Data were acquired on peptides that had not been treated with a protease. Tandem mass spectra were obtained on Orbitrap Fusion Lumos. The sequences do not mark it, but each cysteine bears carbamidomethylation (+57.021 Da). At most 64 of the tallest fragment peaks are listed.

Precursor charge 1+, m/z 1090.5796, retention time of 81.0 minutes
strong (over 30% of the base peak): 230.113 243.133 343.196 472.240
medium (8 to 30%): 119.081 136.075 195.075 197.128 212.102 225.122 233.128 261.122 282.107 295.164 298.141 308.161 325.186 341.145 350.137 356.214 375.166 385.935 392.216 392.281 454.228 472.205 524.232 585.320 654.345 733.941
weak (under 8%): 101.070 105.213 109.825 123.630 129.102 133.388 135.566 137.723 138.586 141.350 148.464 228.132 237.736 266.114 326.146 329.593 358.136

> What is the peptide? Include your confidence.
TQIELNPYL
Certainty: secure
Also possible: n/a

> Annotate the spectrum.
101.070 [imm Q], 136.075 [imm Y], 212.102 [NP internal], 225.122 [IE-H2O internal], 228.132 [LN internal], 230.113 [b2], 233.128 [PY-CO internal], 243.133 [IE internal], 261.122 [PY internal], 295.164 [y2], 325.186 [LNP internal], 343.196 [b3], 356.214 [IEL internal], 375.166 [NPY internal], 392.216 [y3], 454.228 [b4-H2O], 472.240 [b4], 585.320 [b5]

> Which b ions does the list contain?
b2, b3, b4 and b5.

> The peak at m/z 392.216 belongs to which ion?
The peak at m/z 392.216 is y3: the last 3 residues (PYL), charge 1+.

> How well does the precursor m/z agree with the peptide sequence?
theoretical_mz=1090.5779; error=+1.6 ppm.